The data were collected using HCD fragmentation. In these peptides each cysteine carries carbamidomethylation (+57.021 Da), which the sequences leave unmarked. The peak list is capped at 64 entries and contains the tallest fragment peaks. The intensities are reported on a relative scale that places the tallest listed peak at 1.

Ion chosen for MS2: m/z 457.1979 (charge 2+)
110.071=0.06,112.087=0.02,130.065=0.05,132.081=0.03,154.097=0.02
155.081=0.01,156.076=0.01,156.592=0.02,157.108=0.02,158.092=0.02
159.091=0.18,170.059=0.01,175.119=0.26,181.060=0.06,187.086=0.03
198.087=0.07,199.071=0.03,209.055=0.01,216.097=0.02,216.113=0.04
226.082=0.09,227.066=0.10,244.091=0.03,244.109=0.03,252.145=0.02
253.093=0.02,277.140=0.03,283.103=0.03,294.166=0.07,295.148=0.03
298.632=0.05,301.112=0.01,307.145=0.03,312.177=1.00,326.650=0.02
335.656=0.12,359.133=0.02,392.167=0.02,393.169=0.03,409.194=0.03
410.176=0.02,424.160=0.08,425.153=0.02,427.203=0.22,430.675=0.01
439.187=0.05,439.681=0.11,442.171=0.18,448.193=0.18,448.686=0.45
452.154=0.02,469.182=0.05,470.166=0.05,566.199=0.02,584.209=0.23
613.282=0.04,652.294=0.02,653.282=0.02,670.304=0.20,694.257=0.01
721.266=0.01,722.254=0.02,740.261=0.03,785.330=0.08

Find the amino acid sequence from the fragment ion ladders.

The precursor is at m/z 457.1979, its charge is 2+, and its neutral mass is 912.381 Da.

Here is the y series, read from the C-terminus and starting from water plus a proton (19.018):
y1 175.119: +156.101 = R
y2 312.177: +137.058 = H
y3 427.203: +115.026 = D
y4 613.282: +186.079 = W
y5 670.304: +57.022 = G
y6 785.330: +115.026 = D
Spacing between the final y ion and MH+: 128.06 = Q

Stepping through the b ions from the N-terminus, beginning from a proton (1.007):
b2 244.091: +243.084 = a gap, perhaps D + Q, or E + N, or G + W
b3 301.112: +57.021 = G

The sequence assigned to this spectrum is QDGWDHR, and its computed mass is 912.384 Da.

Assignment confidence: 99%
Peaks accounted for:
| m/z | ion |
|---|---|
| 110.071 | imm. H |
| 112.087 | imm. R-NH3 |
| 157.108 | y1-H2O |
| 158.092 | y1-NH3 |
| 159.091 | imm. W |
| 175.119 | y1 |
| 216.097 | a2 |
| 216.113 | GW-CO internal |
| 226.082 | b2-H2O |
| 227.066 | b2-NH3 |
| 244.091 | b2 |
| 244.109 | GW internal |
| 253.093 | DH internal |
| 283.103 | b3-H2O |
| 294.166 | y2-H2O |
| 295.148 | y2-NH3 |
| 298.632 | y4-NH3²⁺ |
| 301.112 | b3 |
| 307.145 | y4²⁺ |
| 312.177 | y2 |
| 326.650 | y5-H2O²⁺ |
| 335.656 | y5²⁺ |
| 359.133 | DGW internal |
| 393.169 | y6²⁺ |
| 409.194 | y3-H2O |
| 410.176 | y3-NH3 |
| 427.203 | y3 |
| 448.193 | precursor-H2O²⁺ |
| 448.686 | precursor-NH3²⁺ |
| 469.182 | b4-H2O |
| 470.166 | b4-NH3 |
| 584.209 | b5-H2O |
| 613.282 | y4 |
| 652.294 | y5-H2O |
| 653.282 | y5-NH3 |
| 670.304 | y5 |
| 721.266 | b6-H2O |
| 722.254 | b6-NH3 |
| 785.330 | y6 |